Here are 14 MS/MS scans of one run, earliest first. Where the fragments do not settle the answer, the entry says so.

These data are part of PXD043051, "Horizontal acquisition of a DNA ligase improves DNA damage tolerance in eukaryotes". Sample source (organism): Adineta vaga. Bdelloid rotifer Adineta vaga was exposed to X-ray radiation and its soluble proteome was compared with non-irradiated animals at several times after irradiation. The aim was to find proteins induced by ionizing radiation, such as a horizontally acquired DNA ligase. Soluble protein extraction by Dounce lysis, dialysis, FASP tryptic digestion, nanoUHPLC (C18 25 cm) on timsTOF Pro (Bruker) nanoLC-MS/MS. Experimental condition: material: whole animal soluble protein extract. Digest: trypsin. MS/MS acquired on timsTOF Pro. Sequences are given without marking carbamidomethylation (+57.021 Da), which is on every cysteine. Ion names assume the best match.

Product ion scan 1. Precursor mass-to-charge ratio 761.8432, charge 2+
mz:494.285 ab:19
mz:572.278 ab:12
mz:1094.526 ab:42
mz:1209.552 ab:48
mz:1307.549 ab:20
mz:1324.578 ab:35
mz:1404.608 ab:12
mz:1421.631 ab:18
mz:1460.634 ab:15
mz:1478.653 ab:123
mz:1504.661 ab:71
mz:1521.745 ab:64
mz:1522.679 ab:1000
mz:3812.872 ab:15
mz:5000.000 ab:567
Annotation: 1094.526 y_8
Sequence: (-17.03)-QMWIEFEWENK
Reliability: possible, 60%

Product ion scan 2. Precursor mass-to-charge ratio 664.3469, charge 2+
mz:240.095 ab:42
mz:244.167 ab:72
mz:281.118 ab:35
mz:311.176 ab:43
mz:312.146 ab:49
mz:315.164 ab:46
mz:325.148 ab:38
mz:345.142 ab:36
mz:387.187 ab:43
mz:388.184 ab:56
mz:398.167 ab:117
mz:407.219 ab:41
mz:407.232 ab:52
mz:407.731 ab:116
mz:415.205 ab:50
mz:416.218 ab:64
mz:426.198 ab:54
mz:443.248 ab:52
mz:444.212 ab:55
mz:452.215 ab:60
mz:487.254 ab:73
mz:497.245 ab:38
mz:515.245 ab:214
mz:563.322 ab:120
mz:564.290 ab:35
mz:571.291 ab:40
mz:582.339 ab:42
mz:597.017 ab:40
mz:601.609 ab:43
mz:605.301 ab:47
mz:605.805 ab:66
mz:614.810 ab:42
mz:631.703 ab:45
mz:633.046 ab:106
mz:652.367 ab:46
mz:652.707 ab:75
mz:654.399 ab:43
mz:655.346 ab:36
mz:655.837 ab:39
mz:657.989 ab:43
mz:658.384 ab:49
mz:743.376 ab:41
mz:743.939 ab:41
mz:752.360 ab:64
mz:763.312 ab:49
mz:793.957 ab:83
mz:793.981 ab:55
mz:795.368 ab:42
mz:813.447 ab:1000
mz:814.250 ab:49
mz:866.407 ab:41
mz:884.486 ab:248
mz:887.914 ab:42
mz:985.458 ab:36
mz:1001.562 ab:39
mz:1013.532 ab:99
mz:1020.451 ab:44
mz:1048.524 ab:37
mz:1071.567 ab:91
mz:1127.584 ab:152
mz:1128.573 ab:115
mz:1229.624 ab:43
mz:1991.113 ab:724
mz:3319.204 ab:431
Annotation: 813.447 y_9, 884.486 y_10, 515.245 b_6, 1127.584 y_13, 1013.532 y_11, 487.254 a_6, 244.167 y_2, 605.805 y_14-H2O 2+, 416.218 a_5, 444.212 b_5, 426.198 b_5-H2O, 407.232 y_9 2+, 315.164 b_4, 614.810 y_14 2+, 795.368 b_10-H2O, 655.837 precursor-NH3 2+, 497.245 b_6-H2O, 345.142 TGGE internal, 655.346 precursor-H2O 2+, 564.290 y_13 2+
Sequence: VTGGEAPGGSSLAPK
Reliability: probable, 90%
Modified residues: none; Chemical formula: C56H94N16O21; Cleavages seen: 6 of 14; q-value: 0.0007

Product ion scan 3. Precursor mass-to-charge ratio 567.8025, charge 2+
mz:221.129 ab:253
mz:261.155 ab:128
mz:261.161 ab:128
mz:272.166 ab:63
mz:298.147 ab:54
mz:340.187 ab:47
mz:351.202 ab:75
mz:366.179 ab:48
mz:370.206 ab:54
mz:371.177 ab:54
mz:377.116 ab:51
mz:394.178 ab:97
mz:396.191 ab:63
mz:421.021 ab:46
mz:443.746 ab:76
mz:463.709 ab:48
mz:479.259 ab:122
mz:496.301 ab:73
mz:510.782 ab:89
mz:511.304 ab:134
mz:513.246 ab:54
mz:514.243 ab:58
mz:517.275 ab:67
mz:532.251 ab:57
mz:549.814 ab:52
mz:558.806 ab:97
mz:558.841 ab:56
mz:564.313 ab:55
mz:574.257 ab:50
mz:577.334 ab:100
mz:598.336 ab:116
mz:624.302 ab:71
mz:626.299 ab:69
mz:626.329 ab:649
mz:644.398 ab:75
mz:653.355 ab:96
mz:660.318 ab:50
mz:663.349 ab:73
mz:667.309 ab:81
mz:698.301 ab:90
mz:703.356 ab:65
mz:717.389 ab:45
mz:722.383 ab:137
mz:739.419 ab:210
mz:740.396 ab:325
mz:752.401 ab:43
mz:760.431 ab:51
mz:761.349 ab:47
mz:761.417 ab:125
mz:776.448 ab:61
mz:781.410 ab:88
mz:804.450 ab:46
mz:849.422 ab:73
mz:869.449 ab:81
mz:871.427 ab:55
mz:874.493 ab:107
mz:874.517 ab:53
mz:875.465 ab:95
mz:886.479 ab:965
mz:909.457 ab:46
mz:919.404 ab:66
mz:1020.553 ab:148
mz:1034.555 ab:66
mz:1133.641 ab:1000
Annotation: 886.479 y_7, 626.329 y_5, 221.129 a_2, 739.419 y_6, 722.383 y_6-NH3, 511.304 y_4, 261.155 y_2, 479.259 IDHI internal, 558.806 precursor-H2O 2+, 869.449 y_7-NH3, 443.746 y_7 2+, 624.302 b_5, 517.275 y_8 2+, 396.191 b_3, 513.246 FIDH internal, 370.206 y_6 2+, 366.179 IDH internal, 761.349 b_6
Sequence: TFFIDHINK
Reliability: confident, 99%
Modified residues: none; Chemical formula: C54H79N13O14; Cleavages seen: 7 of 8; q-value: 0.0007

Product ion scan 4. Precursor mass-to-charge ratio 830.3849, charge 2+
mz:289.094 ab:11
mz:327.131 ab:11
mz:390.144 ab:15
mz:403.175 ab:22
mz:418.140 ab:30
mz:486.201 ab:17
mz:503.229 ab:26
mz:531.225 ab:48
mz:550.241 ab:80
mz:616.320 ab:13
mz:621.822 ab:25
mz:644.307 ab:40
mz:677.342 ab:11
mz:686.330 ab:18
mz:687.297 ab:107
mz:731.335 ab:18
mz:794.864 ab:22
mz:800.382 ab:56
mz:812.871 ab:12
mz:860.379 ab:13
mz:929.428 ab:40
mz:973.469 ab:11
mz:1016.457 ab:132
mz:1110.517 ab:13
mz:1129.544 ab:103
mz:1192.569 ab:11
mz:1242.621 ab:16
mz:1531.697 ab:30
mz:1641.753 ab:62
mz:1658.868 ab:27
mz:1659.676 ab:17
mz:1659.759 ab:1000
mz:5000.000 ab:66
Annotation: 1659.759 precursor, 1016.457 y_9, 687.297 y_6, 1129.544 y_10, 550.241 y_5, 800.382 y_7, 531.225 b_5, 929.428 y_8, 644.307 b_6, 1531.697 y_13, 418.140 b_4, 503.229 a_5, 621.822 y_11 2+, 794.864 y_14 2+, 731.335 b_7, 686.330 y_12 2+, 1242.621 y_11, 390.144 a_4, 1110.517 b_10, 860.379 b_8, 289.094 b_3, 973.469 b_9, 677.342 y_12-H2O 2+
Sequence: AGCELLSELHGCSAR
Reliability: confident, 99%
Modified residues: only the fixed ones; Chemical formula: C66H110N22O24S2; Cleavages seen: 10 of 14; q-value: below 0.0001

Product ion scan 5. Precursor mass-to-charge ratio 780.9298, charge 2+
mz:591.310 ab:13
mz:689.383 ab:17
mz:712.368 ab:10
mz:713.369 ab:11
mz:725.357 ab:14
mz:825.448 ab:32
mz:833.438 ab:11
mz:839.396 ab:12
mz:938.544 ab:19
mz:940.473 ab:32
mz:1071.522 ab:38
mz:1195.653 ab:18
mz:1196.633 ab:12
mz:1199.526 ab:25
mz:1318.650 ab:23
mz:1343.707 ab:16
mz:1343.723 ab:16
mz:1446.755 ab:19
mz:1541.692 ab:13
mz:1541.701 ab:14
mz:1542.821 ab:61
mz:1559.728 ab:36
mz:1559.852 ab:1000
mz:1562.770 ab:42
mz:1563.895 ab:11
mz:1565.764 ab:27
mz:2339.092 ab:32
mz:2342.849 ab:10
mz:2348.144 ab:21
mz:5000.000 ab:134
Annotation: 825.448 b_7, 938.544 b_8, 1343.707 b_12, 1196.633 b_11, 712.368 b_6
Sequence: RVLNDNILSGNFAK
Reliability: probable, 90%
Modified residues: none; Chemical formula: C68H113N21O21; Cleavages seen: 5 of 13; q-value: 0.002

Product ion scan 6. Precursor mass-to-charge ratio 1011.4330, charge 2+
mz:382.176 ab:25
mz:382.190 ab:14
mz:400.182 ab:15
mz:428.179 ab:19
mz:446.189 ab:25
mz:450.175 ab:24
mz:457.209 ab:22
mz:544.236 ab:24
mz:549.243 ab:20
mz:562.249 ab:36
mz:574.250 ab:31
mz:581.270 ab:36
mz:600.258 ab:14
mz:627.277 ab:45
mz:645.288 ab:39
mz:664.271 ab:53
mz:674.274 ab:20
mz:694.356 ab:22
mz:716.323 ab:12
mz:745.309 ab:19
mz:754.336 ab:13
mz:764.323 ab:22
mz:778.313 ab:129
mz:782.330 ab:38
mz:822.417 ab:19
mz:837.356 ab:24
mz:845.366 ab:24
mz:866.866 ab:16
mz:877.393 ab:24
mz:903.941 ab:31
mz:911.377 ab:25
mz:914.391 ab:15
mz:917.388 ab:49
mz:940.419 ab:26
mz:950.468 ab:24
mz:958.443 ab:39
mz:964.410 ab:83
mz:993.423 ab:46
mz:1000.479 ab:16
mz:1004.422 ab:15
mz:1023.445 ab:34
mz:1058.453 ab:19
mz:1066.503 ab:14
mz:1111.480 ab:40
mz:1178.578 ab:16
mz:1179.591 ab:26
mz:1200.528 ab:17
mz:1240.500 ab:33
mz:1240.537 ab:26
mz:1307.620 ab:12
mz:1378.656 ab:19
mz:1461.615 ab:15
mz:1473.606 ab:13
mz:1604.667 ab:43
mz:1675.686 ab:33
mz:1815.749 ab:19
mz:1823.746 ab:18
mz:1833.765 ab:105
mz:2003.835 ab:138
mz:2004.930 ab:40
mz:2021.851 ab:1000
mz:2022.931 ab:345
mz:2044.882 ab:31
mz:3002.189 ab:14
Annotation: 2021.851 precursor, 778.313 y_6, 1833.765 y_17, 964.410 y_8, 664.271 y_5, 917.388 y_17 2+, 1604.667 y_14, 1111.480 y_9, 782.330 b_9, 562.249 b_7, 1675.686 y_15, 1240.537 y_10, 911.377 b_10, 877.393 y_7, 450.175 y_3, 544.236 b_7-H2O, 457.209 b_6-H2O, 764.323 b_9-H2O, 549.243 y_4, 1815.749 y_17-H2O, 1058.453 b_11, 866.866 y_16 2+, 400.182 b_5-H2O, 1473.606 b_15, 754.336 a_9
Sequence: STTGAGSGYEFSVNDVCDR
Reliability: confident, 99%
Modified residues: only the fixed ones; Chemical formula: C82H124N24O34S; Cleavages seen: 13 of 18; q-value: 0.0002

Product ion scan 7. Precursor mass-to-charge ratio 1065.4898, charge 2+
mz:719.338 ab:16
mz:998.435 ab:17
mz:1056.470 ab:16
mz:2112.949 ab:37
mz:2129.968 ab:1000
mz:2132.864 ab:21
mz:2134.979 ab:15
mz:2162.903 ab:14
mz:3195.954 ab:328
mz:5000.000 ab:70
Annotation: 2129.968 precursor, 998.435 y_8, 1056.470 precursor-H2O 2+, 719.338 b_6
Sequence: IAEQNYIYHSWSDNYAR
Reliability: possible, 60%

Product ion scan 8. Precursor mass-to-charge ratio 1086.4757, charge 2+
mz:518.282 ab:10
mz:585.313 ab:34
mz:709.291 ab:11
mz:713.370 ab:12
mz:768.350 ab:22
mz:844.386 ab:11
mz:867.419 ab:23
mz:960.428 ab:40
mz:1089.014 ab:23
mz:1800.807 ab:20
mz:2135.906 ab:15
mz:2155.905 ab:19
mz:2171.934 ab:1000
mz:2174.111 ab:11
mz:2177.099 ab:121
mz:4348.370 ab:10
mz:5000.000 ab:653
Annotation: 2171.934 precursor, 844.386 y_14 2+, 709.291 b_6-H2O, 518.282 y_4
Sequence: SYYAQNPFAHMDNDEIEK
Reliability: possible, 60%

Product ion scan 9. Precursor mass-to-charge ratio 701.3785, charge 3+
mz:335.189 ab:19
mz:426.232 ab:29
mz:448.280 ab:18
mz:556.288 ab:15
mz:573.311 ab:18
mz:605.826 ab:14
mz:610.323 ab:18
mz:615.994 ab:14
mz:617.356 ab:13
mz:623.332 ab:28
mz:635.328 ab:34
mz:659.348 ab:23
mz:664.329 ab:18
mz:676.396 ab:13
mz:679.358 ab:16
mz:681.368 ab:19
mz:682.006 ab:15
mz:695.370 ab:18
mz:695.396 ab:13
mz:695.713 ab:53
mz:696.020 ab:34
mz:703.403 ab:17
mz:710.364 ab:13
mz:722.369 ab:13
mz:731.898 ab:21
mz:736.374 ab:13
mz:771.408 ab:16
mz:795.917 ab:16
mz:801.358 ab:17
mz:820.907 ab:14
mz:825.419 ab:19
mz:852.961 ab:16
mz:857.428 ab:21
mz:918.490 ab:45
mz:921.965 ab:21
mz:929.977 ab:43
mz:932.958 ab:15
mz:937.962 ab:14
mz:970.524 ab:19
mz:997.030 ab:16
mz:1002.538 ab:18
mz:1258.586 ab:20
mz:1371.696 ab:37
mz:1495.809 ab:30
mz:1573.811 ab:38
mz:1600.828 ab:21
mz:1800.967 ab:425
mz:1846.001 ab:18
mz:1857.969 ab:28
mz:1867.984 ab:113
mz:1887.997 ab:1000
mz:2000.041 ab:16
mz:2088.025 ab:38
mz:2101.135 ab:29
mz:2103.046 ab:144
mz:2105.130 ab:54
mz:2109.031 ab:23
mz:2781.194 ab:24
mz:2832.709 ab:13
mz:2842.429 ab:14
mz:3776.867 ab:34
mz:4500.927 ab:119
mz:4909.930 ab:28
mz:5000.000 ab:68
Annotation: 1887.997 y_16, 1800.967 y_15, 695.713 precursor-NH3 3+, 918.490 y_8, 1573.811 y_13-NH3, 426.232 SPIQ internal, 623.332 b_6-NH3, 659.348 y_6-NH3, 731.898 y_12 2+, 335.189 y_3, 448.280 y_4, 695.370 precursor-H2O 3+, 795.917 y_13 2+, 676.396 y_6
Sequence: TLSPIQFHFINQDLLSTK
Reliability: probable, 90%
Modified residues: none; Chemical formula: C97H152N24O28; Cleavages seen: 8 of 17; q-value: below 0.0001

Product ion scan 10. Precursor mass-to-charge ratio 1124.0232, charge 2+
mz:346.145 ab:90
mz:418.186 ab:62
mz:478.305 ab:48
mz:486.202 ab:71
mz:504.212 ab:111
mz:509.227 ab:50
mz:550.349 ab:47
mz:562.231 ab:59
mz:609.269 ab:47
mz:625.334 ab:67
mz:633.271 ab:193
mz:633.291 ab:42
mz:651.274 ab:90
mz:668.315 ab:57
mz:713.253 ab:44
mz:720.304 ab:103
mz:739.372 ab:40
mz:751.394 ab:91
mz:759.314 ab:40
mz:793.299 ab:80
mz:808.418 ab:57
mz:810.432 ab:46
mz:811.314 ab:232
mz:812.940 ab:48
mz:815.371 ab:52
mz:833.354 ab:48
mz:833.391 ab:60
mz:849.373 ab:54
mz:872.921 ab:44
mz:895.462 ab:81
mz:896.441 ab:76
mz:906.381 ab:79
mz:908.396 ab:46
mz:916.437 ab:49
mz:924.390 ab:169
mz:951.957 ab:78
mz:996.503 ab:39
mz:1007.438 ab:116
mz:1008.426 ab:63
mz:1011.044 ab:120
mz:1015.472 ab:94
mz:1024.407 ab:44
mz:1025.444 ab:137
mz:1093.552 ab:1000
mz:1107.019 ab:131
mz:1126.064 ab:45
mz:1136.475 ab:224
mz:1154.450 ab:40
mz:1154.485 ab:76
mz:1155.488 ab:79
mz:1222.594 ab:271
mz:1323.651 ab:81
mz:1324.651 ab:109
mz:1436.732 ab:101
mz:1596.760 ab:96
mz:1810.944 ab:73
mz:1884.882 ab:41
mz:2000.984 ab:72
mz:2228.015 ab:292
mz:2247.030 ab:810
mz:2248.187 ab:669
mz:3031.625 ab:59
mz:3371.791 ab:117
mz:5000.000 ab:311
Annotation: 1093.552 y_11, 2247.030 precursor, 1222.594 y_12, 811.314 b_7, 1136.475 b_10-H2O, 633.271 b_6-H2O, 924.390 b_8, 1025.444 b_9, 1007.438 b_9-H2O, 504.212 b_5, 1324.651 y_13 iso1, 1436.732 y_14, 1596.760 y_15, 751.394 y_7, 651.274 b_6, 895.462 y_9, 1323.651 y_13, 793.299 b_7-H2O, 906.381 b_8-H2O, 1155.488 b_10 iso1, 1154.485 b_10, 2000.984 y_19, 486.202 b_5-H2O, 808.418 y_8, 478.305 y_4, 996.503 y_10
Sequence: DMIGSFCLTEPTSGSDAFALK
Reliability: confident, 99%
Modified residues: only the fixed ones; Chemical formula: C97H151N23O34S2; Cleavages seen: 12 of 20; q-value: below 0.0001

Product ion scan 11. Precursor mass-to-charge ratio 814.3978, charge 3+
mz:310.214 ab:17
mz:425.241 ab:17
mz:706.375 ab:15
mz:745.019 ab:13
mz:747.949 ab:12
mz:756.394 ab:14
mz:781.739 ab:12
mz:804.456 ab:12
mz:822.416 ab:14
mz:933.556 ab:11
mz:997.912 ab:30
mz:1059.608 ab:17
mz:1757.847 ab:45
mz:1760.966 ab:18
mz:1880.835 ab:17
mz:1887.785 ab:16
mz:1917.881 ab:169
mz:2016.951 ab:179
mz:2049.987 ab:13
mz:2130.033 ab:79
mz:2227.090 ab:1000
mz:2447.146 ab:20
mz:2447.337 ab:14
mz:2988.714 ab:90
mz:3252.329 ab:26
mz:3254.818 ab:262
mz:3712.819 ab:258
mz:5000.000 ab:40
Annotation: 2227.090 y_19, 2016.951 y_17, 1917.881 y_16, 2130.033 y_18, 1757.847 y_15, 425.241 b_4, 310.214 VPI internal, 706.375 y_6, 756.394 y_13 2+
Sequence: DVPIVCDMSSNFLTRPFDVTK
Reliability: probable, 90%
Modified residues: only the fixed ones; Chemical formula: C107H169N27O34S2; Cleavages seen: 7 of 20; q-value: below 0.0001

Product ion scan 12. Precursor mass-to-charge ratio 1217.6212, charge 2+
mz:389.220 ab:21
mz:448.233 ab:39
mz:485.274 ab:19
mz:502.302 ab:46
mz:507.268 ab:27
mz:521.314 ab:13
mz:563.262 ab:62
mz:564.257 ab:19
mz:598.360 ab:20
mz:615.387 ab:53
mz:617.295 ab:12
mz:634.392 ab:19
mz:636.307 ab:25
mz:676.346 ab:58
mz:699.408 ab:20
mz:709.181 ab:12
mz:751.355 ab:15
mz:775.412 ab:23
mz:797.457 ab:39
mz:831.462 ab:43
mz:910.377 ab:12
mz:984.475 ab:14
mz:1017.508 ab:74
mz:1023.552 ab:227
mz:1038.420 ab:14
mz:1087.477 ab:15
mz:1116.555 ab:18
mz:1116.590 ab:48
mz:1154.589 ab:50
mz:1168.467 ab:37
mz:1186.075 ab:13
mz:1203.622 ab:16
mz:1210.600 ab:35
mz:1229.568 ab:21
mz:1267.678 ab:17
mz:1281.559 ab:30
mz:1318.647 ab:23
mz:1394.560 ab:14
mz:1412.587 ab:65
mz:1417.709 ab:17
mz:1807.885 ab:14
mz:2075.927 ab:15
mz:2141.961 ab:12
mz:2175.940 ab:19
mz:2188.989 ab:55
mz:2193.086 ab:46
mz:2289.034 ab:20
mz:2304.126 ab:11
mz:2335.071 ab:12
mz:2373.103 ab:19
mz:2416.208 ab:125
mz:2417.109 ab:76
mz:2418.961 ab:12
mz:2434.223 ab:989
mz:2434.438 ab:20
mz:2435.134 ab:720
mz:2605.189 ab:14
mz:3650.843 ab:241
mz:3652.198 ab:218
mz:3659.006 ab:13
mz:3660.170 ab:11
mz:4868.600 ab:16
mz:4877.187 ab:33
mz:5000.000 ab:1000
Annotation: 563.262 y_4, 676.346 y_5, 615.387 b_5, 1116.590 b_10, 502.302 b_4, 831.462 b_7, 448.233 y_3, 775.412 y_6, 389.220 b_3, 598.360 b_5-NH3, 699.408 b_6-NH3, 485.274 b_4-NH3, 1203.622 b_11
Sequence: QIFLLTDGEVSNVDKVLDICR
Reliability: probable, 90%
Modified residues: only the fixed ones; Chemical formula: C106H176N28O35S; Cleavages seen: 10 of 20; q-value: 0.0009
Apparently also in the isolation window: VFIM(+15.99)ENCEELMPEYLNFIK/2 at m/z 1218.07, with 634.392 y_5, 636.307 b_5, 797.457 y_6, 910.377 b_7, 1023.552 y_8, 1154.589 y_9, 1168.467 b_9, 1267.678 y_10, 1412.587 b_11, 2175.940 b_17, 2188.989 y_17, 2289.034 b_18

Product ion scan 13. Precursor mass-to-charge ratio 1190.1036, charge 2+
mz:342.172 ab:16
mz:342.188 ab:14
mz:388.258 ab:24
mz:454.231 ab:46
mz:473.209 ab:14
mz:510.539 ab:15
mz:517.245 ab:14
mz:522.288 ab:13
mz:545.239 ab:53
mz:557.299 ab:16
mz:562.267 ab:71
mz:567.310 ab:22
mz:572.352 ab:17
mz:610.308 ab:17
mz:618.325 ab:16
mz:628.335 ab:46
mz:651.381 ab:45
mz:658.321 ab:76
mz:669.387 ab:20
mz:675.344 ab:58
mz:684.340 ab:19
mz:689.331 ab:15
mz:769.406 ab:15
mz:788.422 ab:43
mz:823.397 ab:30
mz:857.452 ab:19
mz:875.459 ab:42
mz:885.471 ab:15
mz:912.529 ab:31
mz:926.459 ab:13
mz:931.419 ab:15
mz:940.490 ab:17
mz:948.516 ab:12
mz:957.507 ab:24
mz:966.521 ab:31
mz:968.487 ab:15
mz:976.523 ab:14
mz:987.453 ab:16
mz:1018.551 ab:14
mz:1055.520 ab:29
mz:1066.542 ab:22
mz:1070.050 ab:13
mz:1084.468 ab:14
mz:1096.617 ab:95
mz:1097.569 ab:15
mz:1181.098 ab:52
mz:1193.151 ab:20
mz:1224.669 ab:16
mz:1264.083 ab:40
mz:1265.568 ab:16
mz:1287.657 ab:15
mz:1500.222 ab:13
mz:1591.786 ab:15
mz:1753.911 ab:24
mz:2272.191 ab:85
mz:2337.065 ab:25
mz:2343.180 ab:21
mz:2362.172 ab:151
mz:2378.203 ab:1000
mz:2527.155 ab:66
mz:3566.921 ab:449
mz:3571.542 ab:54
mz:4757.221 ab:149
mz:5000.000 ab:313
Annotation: 658.321 b_6-NH3, 562.267 b_5, 675.344 b_6, 545.239 b_5-NH3, 1181.098 precursor-H2O 2+, 454.231 y_4, 788.422 b_7, 875.459 b_8, 957.507 y_8, 567.310 y_5, 857.452 b_8-H2O, 940.490 y_8-NH3, 1591.786 y_13, 1097.569 y_18 2+, 976.523 b_9, 948.516 a_9
Sequence: QGYNVILSTPWYLNYISYGK
Reliability: probable, 90%
Modified residues: none; Chemical formula: C114H163N25O31; Cleavages seen: 9 of 19; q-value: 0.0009

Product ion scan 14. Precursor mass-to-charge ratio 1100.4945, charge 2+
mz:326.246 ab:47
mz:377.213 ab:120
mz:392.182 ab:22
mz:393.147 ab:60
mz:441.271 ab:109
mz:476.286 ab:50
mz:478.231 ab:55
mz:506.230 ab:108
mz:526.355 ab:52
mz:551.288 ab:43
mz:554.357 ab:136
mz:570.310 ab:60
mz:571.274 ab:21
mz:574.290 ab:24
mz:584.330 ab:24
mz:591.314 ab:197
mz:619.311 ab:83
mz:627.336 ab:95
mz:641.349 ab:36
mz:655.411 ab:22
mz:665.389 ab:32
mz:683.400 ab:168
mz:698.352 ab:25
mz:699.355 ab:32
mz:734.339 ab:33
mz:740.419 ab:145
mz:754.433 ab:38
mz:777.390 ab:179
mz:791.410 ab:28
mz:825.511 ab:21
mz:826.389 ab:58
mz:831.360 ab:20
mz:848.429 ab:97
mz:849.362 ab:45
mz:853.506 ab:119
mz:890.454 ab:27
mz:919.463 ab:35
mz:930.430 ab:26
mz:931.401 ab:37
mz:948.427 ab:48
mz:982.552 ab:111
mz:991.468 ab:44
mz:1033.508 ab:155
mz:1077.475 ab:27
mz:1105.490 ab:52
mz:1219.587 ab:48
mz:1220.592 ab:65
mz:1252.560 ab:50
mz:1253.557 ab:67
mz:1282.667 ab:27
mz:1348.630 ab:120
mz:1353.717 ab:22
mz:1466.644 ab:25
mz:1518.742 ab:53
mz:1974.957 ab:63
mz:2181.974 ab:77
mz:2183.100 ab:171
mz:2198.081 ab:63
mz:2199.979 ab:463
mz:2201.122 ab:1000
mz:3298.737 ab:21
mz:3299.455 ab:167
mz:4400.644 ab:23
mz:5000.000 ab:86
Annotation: 2199.979 precursor, 591.314 a_5, 506.230 b_4, 619.311 b_5, 1253.557 y_9 iso1, 393.147 b_3, 478.231 a_4, 1105.490 y_8, 1252.560 y_9, 948.427 b_8, 849.362 b_7, 551.288 y_4, 931.401 b_8-NH3, 734.339 b_6, 1077.475 b_9-H2O, 930.430 b_8-H2O, 698.352 y_5, 1466.644 y_11, 831.360 b_7-H2O
Sequence: YDNLLDDVFDYEFFQEK
Reliability: probable, 90%
Modified residues: none; Chemical formula: C103H138N20O34; Cleavages seen: 9 of 16; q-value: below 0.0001